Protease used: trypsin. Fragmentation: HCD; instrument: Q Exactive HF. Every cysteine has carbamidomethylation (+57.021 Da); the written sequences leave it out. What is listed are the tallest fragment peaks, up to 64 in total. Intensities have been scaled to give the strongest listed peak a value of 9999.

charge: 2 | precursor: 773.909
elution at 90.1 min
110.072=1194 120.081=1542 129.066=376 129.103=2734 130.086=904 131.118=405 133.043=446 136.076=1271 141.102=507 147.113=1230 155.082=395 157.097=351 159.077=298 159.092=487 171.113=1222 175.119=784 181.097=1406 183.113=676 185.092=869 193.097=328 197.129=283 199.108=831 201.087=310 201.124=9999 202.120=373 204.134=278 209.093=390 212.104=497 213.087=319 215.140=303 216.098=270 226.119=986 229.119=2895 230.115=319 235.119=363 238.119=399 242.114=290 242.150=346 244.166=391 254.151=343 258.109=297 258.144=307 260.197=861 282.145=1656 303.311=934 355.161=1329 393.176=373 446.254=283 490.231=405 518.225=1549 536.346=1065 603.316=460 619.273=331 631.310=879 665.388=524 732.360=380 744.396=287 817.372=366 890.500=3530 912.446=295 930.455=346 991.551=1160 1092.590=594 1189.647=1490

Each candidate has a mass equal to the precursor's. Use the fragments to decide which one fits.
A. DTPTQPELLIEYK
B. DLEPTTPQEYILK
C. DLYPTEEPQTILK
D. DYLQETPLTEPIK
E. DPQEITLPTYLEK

B. How many b and y ions does each candidate match? 2 for A, 9 for B, 3 for C, 2 for D and 2 for E.

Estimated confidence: 0.99
Assigned peaks:
| m/z | ion |
|---|---|
| 201.12 | a2 |
| 890.50 | y7 |
| 229.12 | b2 |
| 129.10 | y1-H2O |
| 518.23 | int PQEY |
| 1189.65 | y10 |
| 181.10 | int PT-H2O |
| 355.16 | int PQE |
| 136.08 | imm(Y) |
| 147.11 | y1 |
| 171.11 | int PT-CO |
| 991.55 | y8 |
| 536.35 | y4 |
| 226.12 | int PQ |
| 130.09 | y1-NH3 |
| 631.31 | int PQEYI |
| 260.20 | y2 |
| 199.11 | int PT |
| 1092.59 | y9 |
| 665.39 | y5 |
| 230.12 | int QE-CO |
| 258.11 | int QE |
| 744.40 | int PQEYIL |